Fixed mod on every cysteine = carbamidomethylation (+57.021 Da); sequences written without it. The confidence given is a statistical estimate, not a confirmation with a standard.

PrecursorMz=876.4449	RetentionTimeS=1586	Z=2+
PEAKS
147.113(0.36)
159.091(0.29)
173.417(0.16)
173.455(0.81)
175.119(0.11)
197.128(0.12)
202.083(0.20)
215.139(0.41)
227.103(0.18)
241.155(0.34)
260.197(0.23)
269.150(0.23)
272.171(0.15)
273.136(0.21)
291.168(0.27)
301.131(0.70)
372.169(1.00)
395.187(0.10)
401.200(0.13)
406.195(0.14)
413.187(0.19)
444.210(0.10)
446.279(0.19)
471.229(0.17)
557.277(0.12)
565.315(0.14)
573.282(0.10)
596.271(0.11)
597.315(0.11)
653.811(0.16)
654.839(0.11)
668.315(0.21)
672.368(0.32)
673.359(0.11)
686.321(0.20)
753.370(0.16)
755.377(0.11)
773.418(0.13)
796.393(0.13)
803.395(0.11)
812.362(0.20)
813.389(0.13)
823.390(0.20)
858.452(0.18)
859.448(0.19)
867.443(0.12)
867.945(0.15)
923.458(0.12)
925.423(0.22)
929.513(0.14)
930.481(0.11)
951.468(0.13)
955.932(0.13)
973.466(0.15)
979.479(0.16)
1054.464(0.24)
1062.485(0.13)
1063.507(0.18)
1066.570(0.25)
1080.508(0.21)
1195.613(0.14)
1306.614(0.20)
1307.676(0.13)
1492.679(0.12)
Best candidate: [+26.0157]-ELCKEHGVTPEWIK
Probability correct: 0.90
Calculated monoisotopic mass: 1750.8712 Da; Mass error: +2.3 ppm; Explained intensity: 36%; Bonds covered: 9 of 13; Observed mass: 1750.875 Da; Residues whose order the peaks leave open: E1-L2, C3-K4, G7-V8, P10-E11
Assigned peaks: 147.113 is y(1) | 159.091 is immonium W | 241.155 is a(2) | 260.197 is y(2) | 269.150 is b(2) | 446.279 is y(3) | 557.277 is b(4) | 653.811 is b(11)^2 | 668.315 is b(5)-H2O | 672.368 is y(5) | 686.321 is b(5) | 773.418 is y(6) | 803.395 is b(13)^2 | 823.390 is b(6) | 867.443 is prec-H2O^2 | 867.945 is prec-NH3^2 | 929.513 is y(8) | 979.479 is b(8) | 1063.507 is b(9)-NH3 | 1066.570 is y(9) | 1080.508 is b(9) | 1195.613 is y(10) | 1306.614 is b(11) | 1492.679 is b(12)

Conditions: Sample species: Fusobacterium nucleatum subsp. nucleatum ATCC 23726. Recorded for this sample: strain: ATCC 23726. Digestion protease: trypsin. Acquisition: HCD on Orbitrap Fusion.